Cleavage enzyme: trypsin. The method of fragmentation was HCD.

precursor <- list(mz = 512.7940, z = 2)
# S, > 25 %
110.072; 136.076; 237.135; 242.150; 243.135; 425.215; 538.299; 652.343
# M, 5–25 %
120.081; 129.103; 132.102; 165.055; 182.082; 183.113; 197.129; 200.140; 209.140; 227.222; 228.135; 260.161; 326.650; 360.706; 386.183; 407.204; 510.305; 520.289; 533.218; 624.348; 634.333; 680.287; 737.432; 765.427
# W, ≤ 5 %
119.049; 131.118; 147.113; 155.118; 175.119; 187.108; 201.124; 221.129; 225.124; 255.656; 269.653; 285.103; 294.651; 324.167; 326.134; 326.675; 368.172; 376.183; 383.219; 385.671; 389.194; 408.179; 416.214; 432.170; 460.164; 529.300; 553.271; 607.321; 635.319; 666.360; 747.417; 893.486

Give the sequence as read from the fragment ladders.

A neutral mass of 1023.573 Da follows from the precursor at m/z 512.7940 with charge 2+.

b ladder, starting at 1.007 for a proton, read from the N-terminus:
b2 237.135: +236.128 = possibly H + V (order not shown)
b3 324.167: +87.032 = S
b4 425.215: +101.048 = T
b5 538.299: +113.084 = L/I
b6 652.343: +114.044 = N
b7 765.427: +113.084 = L/I
b8 893.486: +128.059 = Q
What remains between the final b ion and the whole peptide (MH+, less water)? 113.08 = L/I

That gives {236.128}STLNLQL; these steps do not settle the rest. I and L are not distinguished.

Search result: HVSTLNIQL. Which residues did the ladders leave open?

- HV: calculated 236.127, observed 236.128
Its calculated mass is 1023.571 Da, and the precursor gives 1023.573.

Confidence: 99%
Fragment matches:
- imm H, 110.07
- y1, 132.10
- int VS, 187.11
- int LN-28, 200.14
- a2, 209.14
- int LN, 228.14
- b2, 237.14
- y2-18, 242.15
- y2-17, 243.14
- y2, 260.16
- b5^2+, 269.65
- b3, 324.17
- b6^2+, 326.68
- b7^2+, 383.22
- b4-18, 407.20
- int STLN, 416.21
- b4, 425.22
- a5, 510.31
- b5-18, 520.29
- b5, 538.30
- a6, 624.35
- b6-18, 634.33
- b6-17, 635.32
- b6, 652.34
- a7, 737.43
- b7-18, 747.42
- b7, 765.43
- b8, 893.49